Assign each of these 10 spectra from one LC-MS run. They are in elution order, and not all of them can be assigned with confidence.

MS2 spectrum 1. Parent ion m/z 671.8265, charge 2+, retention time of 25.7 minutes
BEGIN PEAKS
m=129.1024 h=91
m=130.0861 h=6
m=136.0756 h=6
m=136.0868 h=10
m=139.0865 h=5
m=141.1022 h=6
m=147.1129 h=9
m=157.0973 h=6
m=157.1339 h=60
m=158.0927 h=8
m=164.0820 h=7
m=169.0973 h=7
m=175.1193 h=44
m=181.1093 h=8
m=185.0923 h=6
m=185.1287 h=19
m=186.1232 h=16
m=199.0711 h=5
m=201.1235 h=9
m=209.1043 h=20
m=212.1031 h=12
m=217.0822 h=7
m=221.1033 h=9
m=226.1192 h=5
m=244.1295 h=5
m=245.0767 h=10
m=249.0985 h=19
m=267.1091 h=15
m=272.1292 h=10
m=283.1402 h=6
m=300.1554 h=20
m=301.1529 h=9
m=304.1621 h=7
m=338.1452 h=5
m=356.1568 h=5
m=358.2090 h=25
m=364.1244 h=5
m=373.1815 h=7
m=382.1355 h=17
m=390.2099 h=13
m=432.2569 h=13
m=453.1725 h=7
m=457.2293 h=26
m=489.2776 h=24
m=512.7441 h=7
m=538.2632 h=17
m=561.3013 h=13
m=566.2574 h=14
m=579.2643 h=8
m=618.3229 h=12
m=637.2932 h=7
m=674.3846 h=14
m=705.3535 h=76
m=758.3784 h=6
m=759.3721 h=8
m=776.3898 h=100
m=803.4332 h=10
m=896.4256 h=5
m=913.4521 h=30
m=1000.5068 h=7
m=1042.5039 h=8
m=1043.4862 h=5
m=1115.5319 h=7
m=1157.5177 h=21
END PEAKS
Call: AIDEHASEVTNR with an M+1 precursor
P(correct): 99%
Could also be: -
Peaks accounted for: 157.1339 = a2, 158.0927 = y1-NH3, 175.1193 = y1, 181.1093 = int. HA-CO, 185.1287 = b2, 199.0711 = int. SE-H2O, 201.1235 = int. VT, 209.1043 = int. HA, 217.0822 = int. SE, 245.0767 = int. DE, 249.0985 = int. EH-H2O, 267.1091 = int. EH, 300.1554 = b3, 338.1452 = int. EHA, 364.1244 = int. DEH-H2O, 373.1815 = y3-NH3, 382.1355 = int. DEH, 390.2099 = y3, 453.1725 = int. DEHA, 457.2293 = y8^2, 489.2776 = y4, 512.7441 = y9-H2O^2, 538.2632 = a5, 566.2574 = b5, 579.2643 = y10^2, 618.3229 = y5, 637.2932 = b6, 705.3535 = y6, 758.3784 = y7-H2O, 759.3721 = y7-NH3, 776.3898 = y7, 896.4256 = y8-NH3, 913.4521 = y8, 1157.5177 = y10

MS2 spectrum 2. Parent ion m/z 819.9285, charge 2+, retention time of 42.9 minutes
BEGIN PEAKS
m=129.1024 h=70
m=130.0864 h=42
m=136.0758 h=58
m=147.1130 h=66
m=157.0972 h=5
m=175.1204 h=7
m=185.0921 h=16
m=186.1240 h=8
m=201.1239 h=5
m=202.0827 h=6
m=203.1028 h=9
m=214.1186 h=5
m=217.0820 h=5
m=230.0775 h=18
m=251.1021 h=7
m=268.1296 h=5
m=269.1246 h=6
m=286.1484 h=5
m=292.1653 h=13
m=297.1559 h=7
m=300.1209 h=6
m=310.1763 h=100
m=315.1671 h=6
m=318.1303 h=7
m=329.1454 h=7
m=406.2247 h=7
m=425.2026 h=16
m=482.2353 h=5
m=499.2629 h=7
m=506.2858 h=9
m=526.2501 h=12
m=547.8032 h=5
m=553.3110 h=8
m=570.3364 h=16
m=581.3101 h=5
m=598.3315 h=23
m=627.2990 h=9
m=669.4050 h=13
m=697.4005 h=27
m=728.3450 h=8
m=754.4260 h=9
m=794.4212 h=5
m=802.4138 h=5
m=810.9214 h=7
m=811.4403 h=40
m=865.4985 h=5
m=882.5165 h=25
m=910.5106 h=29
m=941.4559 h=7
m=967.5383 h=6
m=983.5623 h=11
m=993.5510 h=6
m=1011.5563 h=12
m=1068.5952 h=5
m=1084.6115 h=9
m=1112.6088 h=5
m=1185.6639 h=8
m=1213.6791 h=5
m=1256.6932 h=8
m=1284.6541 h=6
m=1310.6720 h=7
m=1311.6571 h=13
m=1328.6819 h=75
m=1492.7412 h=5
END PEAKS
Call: REVNVVGGVTTTDYK with an M+1 precursor
P(correct): 99%
Could also be: -
Peaks accounted for: 129.1024 = y1-H2O, 130.0864 = y1-NH3, 136.0758 = immonium Y, 147.1130 = y1, 157.0972 = int. VG, 185.0921 = int. TT-H2O, 186.1240 = int. VN-CO, 201.1239 = int. VT, 203.1028 = int. TT, 214.1186 = int. VN, 217.0820 = int. TD, 269.1246 = b2-NH3, 286.1484 = b2, 292.1653 = y2-H2O, 300.1209 = int. TTD-H2O, 310.1763 = y2, 315.1671 = int. GGVT, 318.1303 = int. TTD, 406.2247 = b8^2, 425.2026 = y3, 482.2353 = b4-NH3, 499.2629 = b4, 506.2858 = b10^2, 526.2501 = y4, 547.8032 = b11-H2O^2, 570.3364 = a5, 581.3101 = b5-NH3, 598.3315 = b5, 627.2990 = y5, 669.4050 = a6, 697.4005 = b6, 728.3450 = y6, 754.4260 = b7, 794.4212 = b8-NH3, 810.9214 = precursor-NH3^2, 811.4403 = b8, 882.5165 = a9, 910.5106 = b9, 941.4559 = y9, 983.5623 = a10, 993.5510 = b10-H2O, 1011.5563 = b10, 1084.6115 = a11, 1112.6088 = b11, 1310.6720 = b13-H2O, 1311.6571 = b13-NH3, 1328.6819 = b13

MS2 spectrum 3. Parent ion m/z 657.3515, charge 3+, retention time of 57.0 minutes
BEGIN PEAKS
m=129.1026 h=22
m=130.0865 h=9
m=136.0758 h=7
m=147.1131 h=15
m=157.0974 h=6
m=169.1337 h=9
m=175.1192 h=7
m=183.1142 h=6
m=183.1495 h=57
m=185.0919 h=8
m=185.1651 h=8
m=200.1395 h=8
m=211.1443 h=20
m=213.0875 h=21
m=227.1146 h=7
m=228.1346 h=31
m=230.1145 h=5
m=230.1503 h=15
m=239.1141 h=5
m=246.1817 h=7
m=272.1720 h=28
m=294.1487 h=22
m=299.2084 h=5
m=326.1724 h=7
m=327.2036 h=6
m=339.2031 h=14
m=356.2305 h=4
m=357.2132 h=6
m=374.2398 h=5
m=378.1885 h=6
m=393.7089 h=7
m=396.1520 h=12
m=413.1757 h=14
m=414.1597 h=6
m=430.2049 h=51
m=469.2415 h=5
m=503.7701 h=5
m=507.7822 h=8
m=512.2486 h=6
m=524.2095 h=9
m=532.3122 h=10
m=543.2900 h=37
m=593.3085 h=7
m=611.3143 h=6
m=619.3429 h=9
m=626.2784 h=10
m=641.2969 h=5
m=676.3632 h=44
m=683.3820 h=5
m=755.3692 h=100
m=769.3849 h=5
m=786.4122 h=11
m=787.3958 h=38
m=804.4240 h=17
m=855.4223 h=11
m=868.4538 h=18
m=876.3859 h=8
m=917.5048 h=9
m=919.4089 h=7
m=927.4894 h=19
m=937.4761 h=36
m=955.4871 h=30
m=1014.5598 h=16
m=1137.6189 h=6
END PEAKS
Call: SRADLPDLSPIQGSGTQVK with an M+1 precursor
P(correct): 99%
Could also be: -
Peaks accounted for: 129.1026 = y1-H2O, 130.0865 = y1-NH3, 147.1131 = y1, 157.0974 = int. SP-CO, 183.1495 = int. LP-CO, 185.0919 = int. SP, 200.1395 = int. QV-CO, 211.1443 = int. LP, 213.0875 = int. PD, 227.1146 = b2-NH3, 228.1346 = int. QV, 230.1145 = int. TQ, 246.1817 = y2, 326.1724 = int. DLP, 339.2031 = int. PIQ, 356.2305 = y3-H2O, 357.2132 = y3-NH3, 374.2398 = y3, 378.1885 = b7^2, 393.7089 = y8-H2O^2, 413.1757 = b4-NH3, 430.2049 = b4, 469.2415 = b9-H2O^2, 507.7822 = y10^2, 532.3122 = y5, 543.2900 = b5, 619.3429 = y6, 676.3632 = y7, 755.3692 = b7, 786.4122 = y8-H2O, 787.3958 = y8-NH3, 804.4240 = y8, 868.4538 = b8, 917.5048 = y9, 927.4894 = a9, 937.4761 = b9-H2O, 955.4871 = b9, 1014.5598 = y10

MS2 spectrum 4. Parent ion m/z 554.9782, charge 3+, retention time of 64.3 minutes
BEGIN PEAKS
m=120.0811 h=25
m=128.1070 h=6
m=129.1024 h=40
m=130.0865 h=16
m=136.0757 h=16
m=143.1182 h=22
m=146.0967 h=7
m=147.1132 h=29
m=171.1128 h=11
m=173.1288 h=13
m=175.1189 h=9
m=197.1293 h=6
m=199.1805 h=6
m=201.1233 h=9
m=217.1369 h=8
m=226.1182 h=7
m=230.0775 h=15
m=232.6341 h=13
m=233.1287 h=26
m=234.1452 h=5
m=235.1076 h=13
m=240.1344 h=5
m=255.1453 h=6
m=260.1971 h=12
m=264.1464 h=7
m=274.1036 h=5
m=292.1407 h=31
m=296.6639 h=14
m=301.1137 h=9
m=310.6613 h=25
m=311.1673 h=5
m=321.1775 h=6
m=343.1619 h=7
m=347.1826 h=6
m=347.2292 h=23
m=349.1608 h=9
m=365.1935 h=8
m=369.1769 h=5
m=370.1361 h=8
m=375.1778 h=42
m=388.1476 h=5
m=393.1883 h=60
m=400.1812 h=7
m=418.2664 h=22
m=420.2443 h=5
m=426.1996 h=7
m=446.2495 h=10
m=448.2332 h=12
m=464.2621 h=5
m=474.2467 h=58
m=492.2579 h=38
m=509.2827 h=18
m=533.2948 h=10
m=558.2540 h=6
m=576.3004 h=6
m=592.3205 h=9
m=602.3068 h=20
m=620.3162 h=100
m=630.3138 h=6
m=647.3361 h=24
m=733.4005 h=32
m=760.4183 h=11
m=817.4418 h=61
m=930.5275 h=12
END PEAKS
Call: [Delta:H(2)C(2)]-AGHTVQIIGLNDASLK
P(correct): 90%
Could also be: -
Peaks accounted for: 129.1024 = y1-H2O, 130.0865 = y1-NH3, 143.1182 = int. IG-CO, 147.1132 = y1, 171.1128 = int. IG, 201.1233 = y4-NH3^2, 230.0775 = int. ND, 260.1971 = y2, 264.1464 = a3, 274.1036 = int. DAS, 292.1407 = b3, 301.1137 = int. NDA, 310.6613 = b6^2, 343.1619 = int. LND, 347.2292 = y3, 365.1935 = a4, 375.1778 = b4-H2O, 388.1476 = int. NDAS, 393.1883 = b4, 400.1812 = int. GLND, 418.2664 = y4, 464.2621 = a5, 474.2467 = b5-H2O, 492.2579 = b5, 533.2948 = y5, 592.3205 = a6, 602.3068 = b6-H2O, 620.3162 = b6, 630.3138 = y6-NH3, 647.3361 = y6, 733.4005 = b7, 760.4183 = y7, 817.4418 = y8, 930.5275 = y9

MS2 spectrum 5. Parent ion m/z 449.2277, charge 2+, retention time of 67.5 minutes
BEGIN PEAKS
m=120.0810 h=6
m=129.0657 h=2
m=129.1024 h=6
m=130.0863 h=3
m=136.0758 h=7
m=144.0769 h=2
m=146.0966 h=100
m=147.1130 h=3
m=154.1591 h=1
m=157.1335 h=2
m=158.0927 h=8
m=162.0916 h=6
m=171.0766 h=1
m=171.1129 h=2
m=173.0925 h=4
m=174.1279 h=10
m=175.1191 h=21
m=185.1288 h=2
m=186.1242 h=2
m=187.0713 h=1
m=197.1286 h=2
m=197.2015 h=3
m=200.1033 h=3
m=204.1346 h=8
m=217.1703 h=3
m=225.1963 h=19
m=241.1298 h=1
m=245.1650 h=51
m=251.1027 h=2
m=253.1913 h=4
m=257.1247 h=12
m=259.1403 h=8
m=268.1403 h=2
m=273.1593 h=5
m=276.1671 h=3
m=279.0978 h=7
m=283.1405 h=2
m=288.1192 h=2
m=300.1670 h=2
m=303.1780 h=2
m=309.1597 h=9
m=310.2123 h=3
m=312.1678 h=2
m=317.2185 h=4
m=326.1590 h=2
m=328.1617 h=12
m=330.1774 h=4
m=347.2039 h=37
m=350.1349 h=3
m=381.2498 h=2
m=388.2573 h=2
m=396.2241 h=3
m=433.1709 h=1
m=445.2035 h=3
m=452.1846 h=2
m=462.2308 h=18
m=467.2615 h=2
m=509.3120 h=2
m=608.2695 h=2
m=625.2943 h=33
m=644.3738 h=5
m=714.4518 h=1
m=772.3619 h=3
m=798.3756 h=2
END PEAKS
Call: [Delta:H(2)C(2)]-VFYDATR
P(correct): 90%
Could also be: -
Peaks accounted for: 120.0810 = immonium F, 136.0758 = immonium Y, 158.0927 = y1-NH3, 173.0925 = int. AT, 175.1191 = y1, 187.0713 = int. DA, 245.1650 = a2, 251.1027 = int. YD-CO, 259.1403 = y2-NH3, 273.1593 = b2, 276.1671 = y2, 279.0978 = int. YD, 288.1192 = int. DAT, 330.1774 = y3-NH3, 347.2039 = y3, 350.1349 = int. YDA, 445.2035 = y4-NH3, 462.2308 = y4, 608.2695 = y5-NH3, 625.2943 = y5, 772.3619 = y6

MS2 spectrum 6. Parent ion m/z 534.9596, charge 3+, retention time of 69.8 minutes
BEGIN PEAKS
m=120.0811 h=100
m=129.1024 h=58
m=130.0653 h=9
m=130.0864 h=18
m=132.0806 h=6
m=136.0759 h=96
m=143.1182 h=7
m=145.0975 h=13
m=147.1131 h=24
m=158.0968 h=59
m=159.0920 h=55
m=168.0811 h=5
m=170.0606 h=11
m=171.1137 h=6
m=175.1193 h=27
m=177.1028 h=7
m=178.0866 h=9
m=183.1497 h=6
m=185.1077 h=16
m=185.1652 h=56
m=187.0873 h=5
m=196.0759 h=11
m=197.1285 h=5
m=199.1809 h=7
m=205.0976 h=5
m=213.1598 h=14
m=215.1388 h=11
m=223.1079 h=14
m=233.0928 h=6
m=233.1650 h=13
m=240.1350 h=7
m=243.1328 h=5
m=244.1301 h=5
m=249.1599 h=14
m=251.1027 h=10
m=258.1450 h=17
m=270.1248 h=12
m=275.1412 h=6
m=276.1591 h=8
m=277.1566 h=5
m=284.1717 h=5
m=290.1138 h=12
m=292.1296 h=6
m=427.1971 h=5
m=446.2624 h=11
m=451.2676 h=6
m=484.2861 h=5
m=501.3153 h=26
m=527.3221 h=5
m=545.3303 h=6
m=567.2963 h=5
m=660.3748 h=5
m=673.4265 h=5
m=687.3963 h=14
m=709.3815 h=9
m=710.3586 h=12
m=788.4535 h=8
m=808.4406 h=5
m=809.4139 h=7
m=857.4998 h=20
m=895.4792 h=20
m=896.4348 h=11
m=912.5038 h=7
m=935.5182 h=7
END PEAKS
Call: VLYSGFFDKVAVEK with an M+1 precursor
P(correct): 99%
Could also be: -
Peaks accounted for: 120.0811 = immonium F, 129.1024 = y1-H2O, 130.0864 = y1-NH3, 136.0759 = immonium Y, 147.1131 = y1, 185.1652 = a2, 213.1598 = b2, 258.1450 = y2-H2O, 276.1591 = y2, 292.1296 = int. SGF, 446.2624 = y4, 527.3221 = y5-H2O, 545.3303 = y5, 673.4265 = y6, 788.4535 = y7, 935.5182 = y8

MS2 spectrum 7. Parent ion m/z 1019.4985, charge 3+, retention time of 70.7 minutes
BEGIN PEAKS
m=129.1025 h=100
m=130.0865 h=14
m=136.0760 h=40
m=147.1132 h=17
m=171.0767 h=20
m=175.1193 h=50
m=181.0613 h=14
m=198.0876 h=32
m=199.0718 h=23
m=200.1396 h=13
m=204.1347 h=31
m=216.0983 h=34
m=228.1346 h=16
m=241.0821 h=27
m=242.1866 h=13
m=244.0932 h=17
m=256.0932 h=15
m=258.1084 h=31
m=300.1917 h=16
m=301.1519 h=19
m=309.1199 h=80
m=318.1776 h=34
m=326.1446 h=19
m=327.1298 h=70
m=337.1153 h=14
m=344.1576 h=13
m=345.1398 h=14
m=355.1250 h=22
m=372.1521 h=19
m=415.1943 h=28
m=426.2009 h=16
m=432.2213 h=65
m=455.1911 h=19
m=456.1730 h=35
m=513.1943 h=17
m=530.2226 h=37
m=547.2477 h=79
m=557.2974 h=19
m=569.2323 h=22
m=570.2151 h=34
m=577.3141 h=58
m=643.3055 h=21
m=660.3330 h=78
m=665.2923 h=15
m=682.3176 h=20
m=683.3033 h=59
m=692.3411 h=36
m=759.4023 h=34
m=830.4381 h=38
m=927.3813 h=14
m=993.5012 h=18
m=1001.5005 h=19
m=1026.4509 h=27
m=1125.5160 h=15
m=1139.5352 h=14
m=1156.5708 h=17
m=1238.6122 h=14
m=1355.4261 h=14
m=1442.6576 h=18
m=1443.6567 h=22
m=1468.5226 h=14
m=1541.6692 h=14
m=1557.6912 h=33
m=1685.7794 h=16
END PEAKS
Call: QSQENIAGESVLIKN[Deamidated]GNDYYAVIDNNGK with an M+2 precursor
P(correct): 85%
Could also be: QSQENIAGESVLIKNGN[Deamidated]DYYAVIDNNGK with an M+2 precursor (5%)
Peaks accounted for (top candidate): 129.1025 = y1-H2O, 130.0865 = y1-NH3, 136.0760 = immonium Y, 147.1132 = y1, 198.0876 = b2-H2O, 199.0718 = b2-NH3, 200.1396 = int. NI-CO, 204.1347 = y2, 216.0983 = b2, 228.1346 = int. NI, 242.1866 = int. IK, 244.0932 = int. EN, 258.1084 = int. QE, 300.1917 = int. SVL, 301.1519 = y3-NH3, 318.1776 = y3, 326.1446 = b3-H2O, 327.1298 = b3-NH3, 344.1576 = b3, 345.1398 = int. SQE, 372.1521 = int. QEN, 415.1943 = y4-NH3, 432.2213 = y4, 455.1911 = b4-H2O, 456.1730 = b4-NH3, 530.2226 = y5-NH3, 547.2477 = y5, 569.2323 = b5-H2O, 570.2151 = b5-NH3, 643.3055 = y6-NH3, 660.3330 = y6, 682.3176 = b6-H2O, 683.3033 = b6-NH3, 759.4023 = y7, 830.4381 = y8, 993.5012 = y9, 1026.4509 = b10-H2O, 1125.5160 = b11-H2O, 1139.5352 = y10-NH3, 1156.5708 = y10, 1238.6122 = b12-H2O, 1442.6576 = y13, 1443.6567 = y13 iso1, 1557.6912 = y14, 1685.7794 = y15

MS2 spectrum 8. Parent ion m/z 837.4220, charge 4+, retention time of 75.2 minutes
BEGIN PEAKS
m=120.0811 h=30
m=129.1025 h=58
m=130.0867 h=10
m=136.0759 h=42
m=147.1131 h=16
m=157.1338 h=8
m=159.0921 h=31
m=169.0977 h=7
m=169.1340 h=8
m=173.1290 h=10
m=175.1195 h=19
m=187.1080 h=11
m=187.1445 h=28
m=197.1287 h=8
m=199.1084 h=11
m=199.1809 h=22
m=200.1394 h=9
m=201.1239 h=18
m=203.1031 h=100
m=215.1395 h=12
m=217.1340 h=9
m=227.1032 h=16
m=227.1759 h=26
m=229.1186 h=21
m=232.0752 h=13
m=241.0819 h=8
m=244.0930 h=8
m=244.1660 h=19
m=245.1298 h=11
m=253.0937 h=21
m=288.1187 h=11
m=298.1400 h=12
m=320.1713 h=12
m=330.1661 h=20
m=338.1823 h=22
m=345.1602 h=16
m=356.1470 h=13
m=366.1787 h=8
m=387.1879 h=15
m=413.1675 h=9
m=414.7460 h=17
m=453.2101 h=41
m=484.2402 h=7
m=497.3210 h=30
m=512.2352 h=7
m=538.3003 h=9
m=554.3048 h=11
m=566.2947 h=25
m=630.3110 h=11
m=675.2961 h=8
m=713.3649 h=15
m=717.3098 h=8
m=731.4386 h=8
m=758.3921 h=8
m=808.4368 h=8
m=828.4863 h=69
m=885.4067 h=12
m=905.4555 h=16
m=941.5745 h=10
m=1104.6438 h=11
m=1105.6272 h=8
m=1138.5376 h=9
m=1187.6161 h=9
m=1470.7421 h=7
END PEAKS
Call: TIDLVN[Deamidated]EPFVEEDVEPEEGVYIPPHPPKR with an M+1 precursor
P(correct): 65%
Could also be: TIDLVNEPFVEEDVEPEEGVYIPPHPPKR with an M+2 precursor (20%)
Peaks accounted for (top candidate): 120.0811 = immonium F, 136.0759 = immonium Y, 175.1195 = y1, 187.1445 = a2, 197.1287 = b2-H2O, 215.1395 = b2, 330.1661 = b3, 356.1470 = int. EPE, 413.1675 = int. PEEG, 414.7460 = y7^2, 497.3210 = y4, 512.2352 = int. PEEGV, 675.2961 = int. PEEGVY, 717.3098 = int. PFVEED, 731.4386 = y6, 808.4368 = y14^2, 828.4863 = y7, 941.5745 = y8, 1104.6438 = y9

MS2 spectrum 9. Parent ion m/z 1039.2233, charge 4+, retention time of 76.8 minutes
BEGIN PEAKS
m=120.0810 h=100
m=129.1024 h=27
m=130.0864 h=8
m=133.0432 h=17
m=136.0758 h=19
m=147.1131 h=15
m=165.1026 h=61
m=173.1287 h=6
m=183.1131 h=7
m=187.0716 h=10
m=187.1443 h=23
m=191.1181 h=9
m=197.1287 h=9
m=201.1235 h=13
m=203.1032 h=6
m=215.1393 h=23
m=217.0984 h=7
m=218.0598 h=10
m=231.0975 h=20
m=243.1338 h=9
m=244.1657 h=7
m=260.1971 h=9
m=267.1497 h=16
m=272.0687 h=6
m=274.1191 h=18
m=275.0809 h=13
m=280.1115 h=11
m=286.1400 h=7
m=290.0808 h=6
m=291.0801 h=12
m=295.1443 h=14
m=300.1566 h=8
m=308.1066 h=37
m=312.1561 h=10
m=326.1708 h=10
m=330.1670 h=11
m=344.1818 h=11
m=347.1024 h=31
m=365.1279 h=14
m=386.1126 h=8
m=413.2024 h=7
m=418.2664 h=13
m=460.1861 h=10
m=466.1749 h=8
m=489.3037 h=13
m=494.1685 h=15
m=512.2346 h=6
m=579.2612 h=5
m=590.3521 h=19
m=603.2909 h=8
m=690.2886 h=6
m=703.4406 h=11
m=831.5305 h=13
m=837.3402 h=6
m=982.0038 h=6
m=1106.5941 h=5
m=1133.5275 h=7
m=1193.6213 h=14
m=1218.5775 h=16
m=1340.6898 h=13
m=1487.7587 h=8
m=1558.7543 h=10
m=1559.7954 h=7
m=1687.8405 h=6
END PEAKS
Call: FC[Carbamidomethyl]GELTEVTLEC[Carbamidomethyl]NYGGEDDFKEAFFSC[Carbamidomethyl]DKLTAGTIK with an M+2 precursor
P(correct): 95%
Could also be: -
Peaks accounted for: 120.0810 = immonium F, 129.1024 = y1-H2O, 130.0864 = y1-NH3, 133.0432 = immonium C(cam), 136.0758 = immonium Y, 147.1131 = y1, 187.0716 = int. GE, 187.1443 = int. LT-CO, 197.1287 = int. LT-H2O, 201.1235 = y4-NH3^2, 203.1032 = int. TE-CO, 215.1393 = int. LT, 218.0598 = int. C[Carbamidomethyl]G, 231.0975 = int. TE, 243.1338 = int. EL, 260.1971 = y2, 267.1497 = int. FF-CO, 272.0687 = int. EC[Carbamidomethyl]-H2O, 275.0809 = int. C[Carbamidomethyl]N, 280.1115 = a2, 290.0808 = int. EC[Carbamidomethyl], 295.1443 = int. FF, 300.1566 = int. GEL, 308.1066 = b2, 312.1561 = int. TEV-H2O, 326.1708 = int. ELT-H2O, 330.1670 = int. TEV, 344.1818 = int. ELT, 347.1024 = int. C[Carbamidomethyl]GE, 365.1279 = b3, 418.2664 = y4, 460.1861 = int. C[Carbamidomethyl]GEL, 466.1749 = a4, 489.3037 = y5, 494.1685 = b4, 590.3521 = y6, 690.2886 = b6-H2O, 703.4406 = y7, 831.5305 = y8, 837.3402 = b7, 982.0038 = y17^2, 1106.5941 = y10, 1193.6213 = y11, 1218.5775 = y22^2, 1340.6898 = y12, 1487.7587 = y13, 1687.8405 = y15

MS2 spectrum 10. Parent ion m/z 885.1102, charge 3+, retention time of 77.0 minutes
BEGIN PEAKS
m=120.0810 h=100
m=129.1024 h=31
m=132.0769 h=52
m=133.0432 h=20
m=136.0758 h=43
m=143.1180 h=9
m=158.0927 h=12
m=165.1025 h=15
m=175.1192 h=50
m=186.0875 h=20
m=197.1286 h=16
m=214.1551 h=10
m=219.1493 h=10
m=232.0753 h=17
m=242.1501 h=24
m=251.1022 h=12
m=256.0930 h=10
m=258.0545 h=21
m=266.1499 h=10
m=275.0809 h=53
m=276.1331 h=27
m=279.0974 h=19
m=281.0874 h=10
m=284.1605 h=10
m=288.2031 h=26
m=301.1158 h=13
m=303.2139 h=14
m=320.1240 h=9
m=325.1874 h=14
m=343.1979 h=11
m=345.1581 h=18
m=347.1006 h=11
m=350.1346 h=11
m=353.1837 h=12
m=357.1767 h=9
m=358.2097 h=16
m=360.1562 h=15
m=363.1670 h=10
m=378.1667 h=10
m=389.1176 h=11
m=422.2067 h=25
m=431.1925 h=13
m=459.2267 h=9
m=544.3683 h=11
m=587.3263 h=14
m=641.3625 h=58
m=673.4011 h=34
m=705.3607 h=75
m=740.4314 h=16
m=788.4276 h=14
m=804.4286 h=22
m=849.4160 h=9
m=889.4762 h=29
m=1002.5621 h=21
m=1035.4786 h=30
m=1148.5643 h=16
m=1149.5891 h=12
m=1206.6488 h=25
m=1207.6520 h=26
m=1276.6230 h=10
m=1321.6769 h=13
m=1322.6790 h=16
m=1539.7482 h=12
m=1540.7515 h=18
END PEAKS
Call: KPDFVFDGEIQLDC[Carbamidomethyl]AIVPSVM[Oxidation]QK with an M+1 precursor
P(correct): 90%
Could also be: -
Peaks accounted for: 120.0810 = immonium F, 129.1024 = y1-H2O, 133.0432 = immonium C(cam), 266.1499 = int. VPS-H2O, 284.1605 = int. VPS, 320.1240 = int. FDG, 345.1581 = int. C[Carbamidomethyl]AI, 347.1006 = int. DC[Carbamidomethyl]A, 353.1837 = y6^2, 357.1767 = int. QLD, 358.2097 = y3-CH4SO, 360.1562 = int. PDF, 422.2067 = y3, 459.2267 = int. PDFV, 641.3625 = y6-CH4SO, 705.3607 = y6, 740.4314 = y7-CH4SO, 804.4286 = y7, 849.4160 = b7, 1035.4786 = b9, 1148.5643 = b10, 1276.6230 = b11

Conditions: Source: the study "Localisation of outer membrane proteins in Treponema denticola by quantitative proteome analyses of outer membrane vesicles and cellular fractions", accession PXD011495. Sample source (organism): Treponema denticola ATCC 35405. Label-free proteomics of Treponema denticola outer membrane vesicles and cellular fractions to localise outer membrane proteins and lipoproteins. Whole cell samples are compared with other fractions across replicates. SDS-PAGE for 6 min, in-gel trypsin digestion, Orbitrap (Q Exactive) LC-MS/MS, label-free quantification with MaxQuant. Sample details: strain: ATCC 35405. The protease used was trypsin. Fragment spectra were generated by HCD and measured on Q Exactive.